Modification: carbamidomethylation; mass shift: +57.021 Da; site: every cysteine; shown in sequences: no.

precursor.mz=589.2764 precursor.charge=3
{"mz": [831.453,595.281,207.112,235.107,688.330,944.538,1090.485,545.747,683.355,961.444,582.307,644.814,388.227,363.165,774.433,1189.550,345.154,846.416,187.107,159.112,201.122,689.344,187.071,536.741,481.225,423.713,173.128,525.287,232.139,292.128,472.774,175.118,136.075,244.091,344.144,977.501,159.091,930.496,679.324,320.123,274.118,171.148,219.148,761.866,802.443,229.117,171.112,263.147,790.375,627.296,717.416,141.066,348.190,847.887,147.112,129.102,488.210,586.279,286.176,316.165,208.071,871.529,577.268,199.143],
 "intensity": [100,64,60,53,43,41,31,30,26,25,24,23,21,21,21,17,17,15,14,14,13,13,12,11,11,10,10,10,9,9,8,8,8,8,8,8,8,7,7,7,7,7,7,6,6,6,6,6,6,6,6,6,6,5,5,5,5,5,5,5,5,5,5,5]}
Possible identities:
* AN(deam)GFSVVEDYTGHGVGR: 99%
PTMs: deamidation on N2
Elemental formula: C76H112N22O27
Mass error: +0.4 ppm
Share of listed intensity explained: 66%
Bonds covered: 15 of 16
Order taken from the database: G14-V15
Fragment assignments:
* 136.075 = immonium Y
* 159.112 = SV-CO internal
* 171.148 = VV-CO internal
* 175.118 = y1
* 187.071 = b2
* 187.107 = SV internal
* 199.143 = VV internal
* 201.122 = VE-CO internal
* 207.112 = FS-CO internal
* 229.117 = VE internal
* 232.139 = y2
* 235.107 = FS internal
* 244.091 = b3
* 263.147 = y5++
* 274.118 = GFS-H2O internal
* 286.176 = SVV internal
* 292.128 = GFS internal
* 320.123 = N(deam)GF internal
* 344.144 = VED internal
* 388.227 = y4
* 423.713 = y8++
* 481.225 = y9++
* 525.287 = y5
* 536.741 = y10-H2O++
* 545.747 = y10++
* 582.307 = y6
* 586.279 = y11-H2O++
* 595.281 = y11++
* 644.814 = y12++
* 679.324 = y13-H2O++
* 683.355 = y7
* 688.330 = y13++
* 761.866 = y14++
* 790.375 = y15++
* 846.416 = y8
* 847.887 = y16++
* 961.444 = y9
* 1090.485 = y10
* 1189.550 = y11

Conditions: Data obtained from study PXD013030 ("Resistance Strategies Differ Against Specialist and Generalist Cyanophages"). Sample conditions: organism: Synechococcus; treatment: cyanophage infection. Enzyme: trypsin. The spectra come from Q Exactive, and fragmentation was by HCD.